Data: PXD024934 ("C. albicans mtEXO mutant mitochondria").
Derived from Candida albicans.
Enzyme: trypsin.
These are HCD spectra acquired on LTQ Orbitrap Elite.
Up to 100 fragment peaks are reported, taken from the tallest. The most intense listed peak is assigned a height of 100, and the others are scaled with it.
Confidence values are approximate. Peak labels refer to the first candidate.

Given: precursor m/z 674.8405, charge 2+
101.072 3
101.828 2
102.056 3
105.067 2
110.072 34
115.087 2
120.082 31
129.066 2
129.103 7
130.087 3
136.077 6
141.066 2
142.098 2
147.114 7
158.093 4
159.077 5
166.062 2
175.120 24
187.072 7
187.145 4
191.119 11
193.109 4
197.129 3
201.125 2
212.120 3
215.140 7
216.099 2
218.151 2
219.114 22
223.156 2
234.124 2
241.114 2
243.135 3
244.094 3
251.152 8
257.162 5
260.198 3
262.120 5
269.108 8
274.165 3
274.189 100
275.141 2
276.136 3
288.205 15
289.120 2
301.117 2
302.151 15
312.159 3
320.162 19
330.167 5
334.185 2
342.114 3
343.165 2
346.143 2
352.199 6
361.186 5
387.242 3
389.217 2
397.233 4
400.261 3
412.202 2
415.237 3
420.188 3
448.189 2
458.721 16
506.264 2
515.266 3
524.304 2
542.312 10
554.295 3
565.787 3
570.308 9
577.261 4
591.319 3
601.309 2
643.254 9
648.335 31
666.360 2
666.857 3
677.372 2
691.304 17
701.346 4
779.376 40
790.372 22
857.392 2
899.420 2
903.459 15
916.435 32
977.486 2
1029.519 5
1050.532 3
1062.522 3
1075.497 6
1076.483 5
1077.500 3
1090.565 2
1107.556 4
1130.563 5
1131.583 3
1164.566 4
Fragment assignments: 110.072 H immonium; 120.082 F immonium; 141.066 int. GT-H2O; 158.093 y1-NH3; 159.077 int. GT; 175.120 y1; 187.145 int. TL-CO; 191.119 a2; 197.129 int. TL-H2O; 215.140 int. TL; 219.114 b2; 223.156 int. LH-CO; 241.114 int. HM-CO; 251.152 int. LH; 257.162 y2-NH3; 269.108 int. HM; 274.189 y2; 302.151 b3-H2O; 320.162 b3; 352.199 int. TLH; 389.217 y3; 415.237 b4-H2O; 458.721 y8(2+); 506.264 y9-H2O(2+); 515.266 y9(2+); 542.312 a5; 565.787 y10(2+); 570.308 b5; 591.319 y5; 601.309 y11(2+); 648.335 y6; 701.346 b6; 779.376 y7; 916.435 y8; 1029.519 y9; 1075.497 b10; 1130.563 y10
First choice: FATLHMGTTDVR
Confidence: 99%
Mods: none
Calculated monoisotopic mass: 1347.6605 Da
Precursor error: +4.4 ppm
Intensity explained: 66%
Backbone bonds with an ion: 10 of 11
Protein match: Large ribosomal subunit protein eL31 (RPL31B, A0A1D8PHF5)
Residues: 38-49
Neutral mass: 1347.666 Da